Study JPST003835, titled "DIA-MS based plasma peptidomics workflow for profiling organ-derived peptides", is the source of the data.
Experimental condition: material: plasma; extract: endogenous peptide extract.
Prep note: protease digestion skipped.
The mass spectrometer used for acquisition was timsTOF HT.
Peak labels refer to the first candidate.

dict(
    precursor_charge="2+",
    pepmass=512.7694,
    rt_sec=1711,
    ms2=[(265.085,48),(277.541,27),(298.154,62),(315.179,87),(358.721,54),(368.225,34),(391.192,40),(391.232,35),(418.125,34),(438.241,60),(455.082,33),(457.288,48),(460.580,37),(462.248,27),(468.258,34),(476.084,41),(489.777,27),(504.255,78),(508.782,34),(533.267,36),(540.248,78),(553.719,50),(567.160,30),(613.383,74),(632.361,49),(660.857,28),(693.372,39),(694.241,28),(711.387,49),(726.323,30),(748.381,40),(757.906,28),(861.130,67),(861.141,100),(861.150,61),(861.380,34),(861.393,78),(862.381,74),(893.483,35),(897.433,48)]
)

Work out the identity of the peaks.
265.085: y2+; 540.248: y4+; 726.323: y5+; 613.383: b5+; 438.241: b7++; 468.258: b4-NH3+; 504.255: precursor-NH3++; 462.248: internal WKF

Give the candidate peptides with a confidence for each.
  KGLWKFDM 0.99

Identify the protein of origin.
Cytochrome P450 3A11 (Cyp3a11, Q64459), residues 55 to 62 (other genes whose proteins hold it: 2).